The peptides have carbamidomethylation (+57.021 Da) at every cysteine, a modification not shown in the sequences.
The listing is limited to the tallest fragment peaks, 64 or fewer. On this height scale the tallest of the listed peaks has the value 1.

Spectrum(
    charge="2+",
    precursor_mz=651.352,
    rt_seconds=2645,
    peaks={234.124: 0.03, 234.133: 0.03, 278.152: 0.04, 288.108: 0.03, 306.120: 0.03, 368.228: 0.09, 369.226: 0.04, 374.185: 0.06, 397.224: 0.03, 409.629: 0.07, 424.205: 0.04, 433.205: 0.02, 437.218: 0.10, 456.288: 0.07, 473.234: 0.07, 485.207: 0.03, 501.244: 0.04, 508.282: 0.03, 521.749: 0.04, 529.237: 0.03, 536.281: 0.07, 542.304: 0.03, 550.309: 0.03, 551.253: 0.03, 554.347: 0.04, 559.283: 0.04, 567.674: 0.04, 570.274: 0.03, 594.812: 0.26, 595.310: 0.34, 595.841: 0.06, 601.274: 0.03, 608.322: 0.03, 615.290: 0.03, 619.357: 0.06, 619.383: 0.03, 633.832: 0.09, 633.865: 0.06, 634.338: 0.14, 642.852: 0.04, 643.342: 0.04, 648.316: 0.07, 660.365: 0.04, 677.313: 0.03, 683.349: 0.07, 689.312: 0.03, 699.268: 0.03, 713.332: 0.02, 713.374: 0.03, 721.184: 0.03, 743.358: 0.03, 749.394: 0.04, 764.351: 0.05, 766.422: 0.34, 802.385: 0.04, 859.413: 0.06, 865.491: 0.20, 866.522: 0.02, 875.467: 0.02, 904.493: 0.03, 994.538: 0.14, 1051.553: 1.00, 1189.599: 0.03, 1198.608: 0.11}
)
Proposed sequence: LHGEVFYAPIR
Match confidence: 0.99
Could also be: none found
PTMs: none
Formula: C62H92N16O15
Monoisotopic mass: 1300.6928 Da
Intensity explained: 58%
Bond coverage: 7 of 10
Protein match: Versican core protein (vcanb, A0ABM3CH16)
Residues whose order the peaks leave open: A8-R11
Explained peaks: y4 456.288; y5 619.357; y6 766.422; y7 865.491; y8 994.538; y9 1051.553; y10^2 594.812; b4 437.218; b5 536.281; b6 683.349; y3-NH3 368.228; y6-NH3 749.394; internal GEVF 433.205; y10^2 isotope 595.310

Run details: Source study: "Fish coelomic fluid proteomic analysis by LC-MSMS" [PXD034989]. Proteins were digested with trypsin. Which instrument? timsTOF Pro.